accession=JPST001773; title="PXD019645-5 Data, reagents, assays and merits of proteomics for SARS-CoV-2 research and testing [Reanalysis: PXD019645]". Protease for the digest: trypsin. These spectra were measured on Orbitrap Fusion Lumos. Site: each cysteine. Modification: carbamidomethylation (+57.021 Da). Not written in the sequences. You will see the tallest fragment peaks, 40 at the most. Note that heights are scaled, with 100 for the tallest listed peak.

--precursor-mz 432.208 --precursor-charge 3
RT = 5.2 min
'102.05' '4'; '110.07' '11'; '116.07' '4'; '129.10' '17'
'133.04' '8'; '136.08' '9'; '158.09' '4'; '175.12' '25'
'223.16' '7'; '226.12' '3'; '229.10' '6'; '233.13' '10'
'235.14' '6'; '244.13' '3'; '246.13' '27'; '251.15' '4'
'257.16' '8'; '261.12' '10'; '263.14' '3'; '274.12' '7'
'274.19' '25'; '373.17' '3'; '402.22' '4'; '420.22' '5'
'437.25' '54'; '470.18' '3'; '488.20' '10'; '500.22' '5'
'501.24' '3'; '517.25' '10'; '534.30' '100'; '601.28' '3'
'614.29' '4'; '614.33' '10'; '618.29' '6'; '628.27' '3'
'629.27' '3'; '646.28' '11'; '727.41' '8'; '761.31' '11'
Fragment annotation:
imm E: 102.05
a1: 133.04
imm Y: 136.08
y1-17: 158.09
y1: 175.12
int(PY-28): 233.13
int(YV-28): 235.14
int(KD): 244.13
a2: 246.13
y2-17: 257.16
int(PY): 261.12
int(YV): 263.14
b2: 274.12
y2: 274.19
int(KDE): 373.17
b3: 402.22
y3-17: 420.22
y3: 437.25
int(KDED): 488.20
b4-17: 500.22
b4: 517.25
y4: 534.30
a5: 618.29
b5-18: 628.27
b5-17: 629.27
b5: 646.28
b6: 761.31
Peptide candidates:
1. CLKDEDPYVR - 99%
Modifications: only the fixed ones
Chemical formula: C55H87N15O19S
Matched intensity: 82%
Cleavages seen: 8 of 9
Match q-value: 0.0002
Observed mass: 1293.602 Da